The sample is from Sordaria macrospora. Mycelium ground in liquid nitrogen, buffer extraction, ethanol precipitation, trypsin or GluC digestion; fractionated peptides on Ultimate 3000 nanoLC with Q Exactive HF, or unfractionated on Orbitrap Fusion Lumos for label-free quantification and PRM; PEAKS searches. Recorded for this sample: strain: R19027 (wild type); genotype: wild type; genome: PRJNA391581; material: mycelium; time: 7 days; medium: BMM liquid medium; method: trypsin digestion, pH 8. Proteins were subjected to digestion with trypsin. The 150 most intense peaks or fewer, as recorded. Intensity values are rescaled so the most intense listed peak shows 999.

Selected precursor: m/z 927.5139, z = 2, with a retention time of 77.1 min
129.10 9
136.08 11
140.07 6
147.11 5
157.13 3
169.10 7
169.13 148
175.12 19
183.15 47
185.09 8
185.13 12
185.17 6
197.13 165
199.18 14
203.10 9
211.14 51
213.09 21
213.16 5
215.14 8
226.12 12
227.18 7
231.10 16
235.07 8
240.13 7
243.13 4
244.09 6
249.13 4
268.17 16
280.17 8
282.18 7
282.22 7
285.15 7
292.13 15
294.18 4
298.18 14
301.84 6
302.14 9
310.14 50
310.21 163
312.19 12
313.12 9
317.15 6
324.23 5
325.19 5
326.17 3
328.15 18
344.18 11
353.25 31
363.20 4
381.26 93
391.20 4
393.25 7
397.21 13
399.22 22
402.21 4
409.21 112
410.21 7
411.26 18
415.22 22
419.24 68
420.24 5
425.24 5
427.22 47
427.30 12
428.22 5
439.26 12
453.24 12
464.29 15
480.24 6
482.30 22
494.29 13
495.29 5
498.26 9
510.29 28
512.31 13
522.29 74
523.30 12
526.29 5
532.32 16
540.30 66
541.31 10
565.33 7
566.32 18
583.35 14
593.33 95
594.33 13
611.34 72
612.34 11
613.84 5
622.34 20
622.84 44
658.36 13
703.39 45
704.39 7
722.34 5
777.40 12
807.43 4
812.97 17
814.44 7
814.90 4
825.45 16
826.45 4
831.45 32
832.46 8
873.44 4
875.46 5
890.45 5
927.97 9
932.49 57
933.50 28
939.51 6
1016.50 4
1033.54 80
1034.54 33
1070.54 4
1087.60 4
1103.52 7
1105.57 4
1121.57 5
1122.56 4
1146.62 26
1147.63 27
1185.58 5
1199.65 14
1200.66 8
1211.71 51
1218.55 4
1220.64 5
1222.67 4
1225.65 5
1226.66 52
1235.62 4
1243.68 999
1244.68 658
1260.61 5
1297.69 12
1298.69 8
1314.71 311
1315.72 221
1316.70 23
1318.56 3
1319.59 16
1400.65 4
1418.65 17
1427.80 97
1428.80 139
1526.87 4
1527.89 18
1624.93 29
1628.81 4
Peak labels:
y1 +R: 175.12
y3 +PF: 419.24
y4 +L: 532.32
y6 +GN: 703.39
y7 +Q: 831.45
y8 +T: 932.49
y9 +T: 1033.54
y10 +L: 1146.62
y11 +P: 1243.68
y11 2+: 622.34
y12 +A: 1314.71
y13 +L: 1427.80
y14 +V: 1526.87
b2 +ET: 231.10
b3 +P: 328.15
b4 +V: 427.22
b5 +L: 540.30
b6 +A: 611.34
y3-NH3: 402.21
y11-NH3: 1226.66
y12-NH3: 1297.69
b2-H2O: 213.09
b3-H2O: 310.14
b4-H2O: 409.21
b5-H2O: 522.29
b6-H2O: 593.33
a2: 203.10
a4: 399.22
a5: 512.31
a6: 583.35
internal LA-CO: 157.13
internal AP: 169.10
internal PV-CO: 169.13
internal PL-CO: 183.15
internal LA: 185.13
internal VL-CO: 185.17
internal PV: 197.13
internal PL: 211.14
internal VL: 213.16
internal LT: 215.14
internal TPV-H2O: 280.17
internal LAP: 282.18
internal PLT-H2O: 294.18
internal TPV: 298.18
internal PVL: 310.21
internal PLT: 312.19
internal NLP: 325.19
b4-H2O iso1: 410.21
y3 iso1: 420.24
b4 iso1: 428.22
b5-H2O iso1: 523.30
b5 iso1: 541.31
b6-H2O iso1: 594.33
b6 iso1: 612.34
y6 iso1: 704.39
y7 iso1: 832.46
y8 iso1: 933.50
y9 iso1: 1034.54
y10 iso1: 1147.63
y11 iso1: 1244.68
y12-NH3 iso1: 1298.69
y12 iso1: 1315.72
y13 iso1: 1428.80
Rank 1: ETPVLAPLTTQGNLPFR, probability 0.99
Modified residues: none; Chemical formula: C84H136N22O25; Mass error: +4.6 ppm; Share of listed intensity explained: 82%; Cleavages seen: 13 of 16; Protein's organism: Sordaria macrospora; Measured neutral mass: 1853.013 Da